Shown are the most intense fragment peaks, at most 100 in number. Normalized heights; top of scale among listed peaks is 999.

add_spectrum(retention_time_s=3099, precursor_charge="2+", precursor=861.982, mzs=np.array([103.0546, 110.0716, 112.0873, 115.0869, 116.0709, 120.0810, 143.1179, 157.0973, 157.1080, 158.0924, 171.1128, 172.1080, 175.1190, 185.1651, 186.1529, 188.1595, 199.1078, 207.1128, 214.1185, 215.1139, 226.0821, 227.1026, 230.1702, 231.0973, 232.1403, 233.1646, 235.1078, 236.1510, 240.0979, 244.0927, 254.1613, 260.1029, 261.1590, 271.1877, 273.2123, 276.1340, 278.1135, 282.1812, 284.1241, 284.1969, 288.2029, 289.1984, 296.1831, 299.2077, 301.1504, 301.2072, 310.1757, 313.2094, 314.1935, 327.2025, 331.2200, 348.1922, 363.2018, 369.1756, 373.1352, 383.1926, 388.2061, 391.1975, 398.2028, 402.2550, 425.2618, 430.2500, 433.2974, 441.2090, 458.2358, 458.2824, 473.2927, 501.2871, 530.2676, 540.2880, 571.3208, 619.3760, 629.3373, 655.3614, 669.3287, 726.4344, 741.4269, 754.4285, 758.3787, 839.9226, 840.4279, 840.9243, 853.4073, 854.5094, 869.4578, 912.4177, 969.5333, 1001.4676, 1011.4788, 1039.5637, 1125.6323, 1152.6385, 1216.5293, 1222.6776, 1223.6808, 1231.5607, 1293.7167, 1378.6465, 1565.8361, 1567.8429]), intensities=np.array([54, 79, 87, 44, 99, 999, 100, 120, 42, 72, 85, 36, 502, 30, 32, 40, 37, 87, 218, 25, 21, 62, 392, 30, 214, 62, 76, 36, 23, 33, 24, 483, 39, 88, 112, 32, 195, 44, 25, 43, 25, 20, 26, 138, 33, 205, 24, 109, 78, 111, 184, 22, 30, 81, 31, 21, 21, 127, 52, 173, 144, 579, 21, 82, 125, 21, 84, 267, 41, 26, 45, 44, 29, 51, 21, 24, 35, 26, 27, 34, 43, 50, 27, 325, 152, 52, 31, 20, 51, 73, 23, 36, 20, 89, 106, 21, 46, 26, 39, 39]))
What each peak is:
mz,ion
175.1190,y1 +R
232.1403,y2 +G
458.2358,y4 +PE
571.3208,y5 +L
741.4269,y7 +GI
854.5094,y8 +L
969.5333,y9 +D
1125.6323,y11 +GV
1222.6776,y12 +P
1293.7167,y13 +A
301.2072,b1 +(tmt)-A
430.2500,b2 +E
501.2871,b3 +A
655.3614,b5 +PG
754.4285,b6 +V
869.4578,b7 +D
1039.5637,b9 +LG
1152.6385,b10 +I
157.1080,y1-H2O
158.0924,y1-NH3
215.1139,y2-NH3
441.2090,y4-NH3
273.2123,a1
402.2550,a2
473.2927,a3
726.4344,a6
284.1241,PEG internal
284.1969,LGI internal
369.1756,PGVD internal
112.0873,imm(R-NH3)
230.1702,intact tag
1223.6808,y12 M+1
Candidate sequences:
#1 (tmt)-AEAPGVDLGILPEGR [99%]
Modifications: a TMT 6/10/11-plex tag on the N-terminus
Bonds covered: 13 of 14
Protein match: Protein Niban 1 (Niban1, Q3UW53)
Termini: one end was not made by the enzyme
Stretches of unproven order: P12-E13

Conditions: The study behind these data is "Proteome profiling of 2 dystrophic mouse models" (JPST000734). The sample comes from Mus musculus. Sample conditions: strain: C57BL/6 background; material: tibialis anterior muscle; health: mixed: healthy and Duchenne muscular dystrophy models; time: 80 weeks of age; multiplexed genotypes: wild type, mdx, mdx52 (3 mice each); fraction: IEF fraction 21. Cleaved with trypsin. Instrument used: Q Exactive. Fragmentation used: HCD.